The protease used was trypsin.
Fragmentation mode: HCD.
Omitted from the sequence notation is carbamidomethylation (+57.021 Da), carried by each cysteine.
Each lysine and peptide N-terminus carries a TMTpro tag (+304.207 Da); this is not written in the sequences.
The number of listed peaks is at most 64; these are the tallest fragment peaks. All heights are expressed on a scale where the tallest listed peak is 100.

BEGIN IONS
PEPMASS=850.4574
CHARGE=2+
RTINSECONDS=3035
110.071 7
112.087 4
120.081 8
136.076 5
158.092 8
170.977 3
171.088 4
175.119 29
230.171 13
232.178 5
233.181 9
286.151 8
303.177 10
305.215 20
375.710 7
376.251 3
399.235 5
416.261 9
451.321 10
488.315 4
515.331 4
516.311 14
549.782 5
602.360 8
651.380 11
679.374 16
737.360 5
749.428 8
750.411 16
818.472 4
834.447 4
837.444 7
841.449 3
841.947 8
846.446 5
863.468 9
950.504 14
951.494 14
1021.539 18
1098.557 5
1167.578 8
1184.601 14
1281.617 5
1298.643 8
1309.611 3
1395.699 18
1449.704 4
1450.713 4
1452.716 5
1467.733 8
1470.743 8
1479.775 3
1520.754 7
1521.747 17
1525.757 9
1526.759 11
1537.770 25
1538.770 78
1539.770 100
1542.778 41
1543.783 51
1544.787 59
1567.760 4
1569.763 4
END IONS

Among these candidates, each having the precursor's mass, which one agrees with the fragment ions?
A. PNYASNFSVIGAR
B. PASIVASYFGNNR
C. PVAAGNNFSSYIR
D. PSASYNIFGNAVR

A, peptide PNYASNFSVIGAR.

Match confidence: 99%
Ion assignments:
Imm-R-17	112.087
Imm-F	120.081
Imm-Y	136.076
y1-17	158.092
y1	175.119
y3-17	286.151
y3	303.177
tag ion	305.215
y4-17	399.235
y4	416.261
a2	488.315
y5	515.331
b2	516.311
y6	602.360
a3	651.380
b3	679.374
y7	749.428
b4	750.411
b5	837.444
prec-18^2	841.449
prec-17^2	841.947
y8-17	846.446
y8	863.468
y9	950.504
b6	951.494
y10	1021.539
b7	1098.557
b8-18	1167.578
y11	1184.601
y12-17	1281.617
y12	1298.643